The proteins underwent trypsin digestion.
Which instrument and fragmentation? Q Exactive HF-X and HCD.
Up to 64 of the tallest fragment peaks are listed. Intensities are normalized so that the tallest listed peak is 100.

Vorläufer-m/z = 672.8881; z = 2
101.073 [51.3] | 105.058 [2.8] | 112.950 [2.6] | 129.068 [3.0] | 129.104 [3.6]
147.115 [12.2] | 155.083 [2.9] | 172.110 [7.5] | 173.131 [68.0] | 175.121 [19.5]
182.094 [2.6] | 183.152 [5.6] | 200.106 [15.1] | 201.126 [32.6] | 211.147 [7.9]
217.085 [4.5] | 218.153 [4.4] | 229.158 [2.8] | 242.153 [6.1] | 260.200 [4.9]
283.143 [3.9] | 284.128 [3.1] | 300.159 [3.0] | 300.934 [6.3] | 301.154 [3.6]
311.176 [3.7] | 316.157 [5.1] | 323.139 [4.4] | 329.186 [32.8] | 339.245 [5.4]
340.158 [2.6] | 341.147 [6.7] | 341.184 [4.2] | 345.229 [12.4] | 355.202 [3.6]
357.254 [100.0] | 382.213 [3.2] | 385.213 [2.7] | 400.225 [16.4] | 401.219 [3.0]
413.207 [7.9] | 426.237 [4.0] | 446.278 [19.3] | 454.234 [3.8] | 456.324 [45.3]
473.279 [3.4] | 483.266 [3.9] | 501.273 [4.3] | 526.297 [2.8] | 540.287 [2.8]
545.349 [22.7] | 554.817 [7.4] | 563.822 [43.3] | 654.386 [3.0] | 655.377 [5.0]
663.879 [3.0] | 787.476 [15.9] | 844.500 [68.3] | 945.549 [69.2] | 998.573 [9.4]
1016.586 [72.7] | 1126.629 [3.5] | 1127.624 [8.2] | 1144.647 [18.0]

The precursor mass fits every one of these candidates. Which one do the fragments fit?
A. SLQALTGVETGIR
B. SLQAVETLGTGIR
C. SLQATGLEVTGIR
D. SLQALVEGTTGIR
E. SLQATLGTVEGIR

Select C (SLQATGLEVTGIR). In terms of matched b and y ions, the counts are 10 for A, 10 for B, 14 for C, 10 for D and 11 for E.

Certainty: 99%
What each peak is: y10 at 1016.586 | y9 at 945.549 | y8 at 844.500 | a2 at 173.131 | Imm-Q at 101.073 | y11-H2O^2 at 563.822 | b3 at 329.186 | b2 at 201.126 | y5 at 545.349 | y1 at 175.121 | y4 at 446.278 | y11 at 1144.647 | b4 at 400.225 | y7 at 787.476 | int. QA at 200.106 | y3 at 345.229 | y10-H2O at 998.573 | y11-NH3 at 1127.624 | int. QA-CO at 172.110 | int. LQ at 242.153 | b5 at 501.273 | b5-H2O at 483.266 | int. QAT-H2O at 283.143 | b3-H2O at 311.176 | int. QAT at 301.154 | y11-H2O at 1126.629 | y9^2 at 473.279 | b4-H2O at 382.213 | int. GLE at 300.159 | prec-H2O^2 at 663.879 | b6-H2O at 540.287